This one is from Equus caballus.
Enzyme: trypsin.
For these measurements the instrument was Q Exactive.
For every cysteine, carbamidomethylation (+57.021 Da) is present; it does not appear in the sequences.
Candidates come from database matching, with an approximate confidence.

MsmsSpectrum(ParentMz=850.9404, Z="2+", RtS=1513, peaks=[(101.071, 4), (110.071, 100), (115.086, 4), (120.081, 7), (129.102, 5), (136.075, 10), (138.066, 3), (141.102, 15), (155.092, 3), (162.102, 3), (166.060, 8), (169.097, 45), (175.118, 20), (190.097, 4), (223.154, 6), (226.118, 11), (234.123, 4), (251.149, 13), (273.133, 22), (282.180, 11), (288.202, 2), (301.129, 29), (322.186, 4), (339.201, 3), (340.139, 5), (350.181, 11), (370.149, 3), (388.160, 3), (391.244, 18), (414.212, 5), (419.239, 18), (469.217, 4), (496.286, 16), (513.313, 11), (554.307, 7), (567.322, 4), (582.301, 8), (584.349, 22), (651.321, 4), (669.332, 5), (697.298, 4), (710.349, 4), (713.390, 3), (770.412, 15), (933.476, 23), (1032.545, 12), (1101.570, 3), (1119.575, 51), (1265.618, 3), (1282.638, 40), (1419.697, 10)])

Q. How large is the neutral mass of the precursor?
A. 1699.866 Da, which is the difference m/z − 1.00728 multiplied by 2.

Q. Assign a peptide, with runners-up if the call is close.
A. PAIHYSVYGEAPQIR [confident]

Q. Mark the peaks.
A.
mz,ion
175.118,y_1
288.202,y_2
513.313,y_4
584.349,y_5
713.390,y_6
770.412,y_7
933.476,y_8
1032.545,y_9
1119.575,y_10
1282.638,y_11
1419.697,y_12
710.349,y_12++
169.097,b_2
282.180,b_3
419.239,b_4
582.301,b_5
669.332,b_6
496.286,y_4-NH3
567.322,y_5-NH3
1101.570,y_10-H2O
1265.618,y_11-NH3
651.321,b_6-H2O
141.102,a_2
391.244,a_4
554.307,a_5
223.154,internal IH-CO
226.118,internal PQ
251.149,internal IH
273.133,internal HY-CO
301.129,internal HY
322.186,internal AIH
339.201,internal PQI
370.149,internal HYS-H2O
388.160,internal HYS
414.212,internal IHY
101.071,imm(Q)
110.071,imm(H)
136.075,imm(Y)

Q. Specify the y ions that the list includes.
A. y1, y2, y4, y5, y6, y7, y8, y9, y10, y11 and y12.

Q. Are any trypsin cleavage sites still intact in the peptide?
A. Zero missed sites.